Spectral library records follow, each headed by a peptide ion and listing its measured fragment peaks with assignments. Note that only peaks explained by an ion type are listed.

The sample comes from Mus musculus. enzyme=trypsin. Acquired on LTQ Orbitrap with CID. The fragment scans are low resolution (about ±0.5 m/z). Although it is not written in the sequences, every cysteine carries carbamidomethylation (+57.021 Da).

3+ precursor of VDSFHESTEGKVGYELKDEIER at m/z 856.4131
546.4[55] (y4),
568.3[28] (b5-H2O),
586.2[30] (b5),
661.3[48] (y5),
715.2[76] (b6),
785.1[77] (y20^3),
789.6[49] (y6),
790.6[27] (y6 13C),
802.4[29] (b7),
832.9[23] (y14^2),
883.7[34] (y15^2),
902.7[43] (y7),
903.5[57] (b8),
927.4[100] (y16^2),
954.1[48] (b17^2),
991.5[41] (y17^2),
1031.6[33] (y8),
1032.5[72] (b9),
1033.5[37] (b9 13C),
1217.6[35] (b11),
1251.7[94] (y10),
1299.6[24] (b12-NH3)
How sure: 99%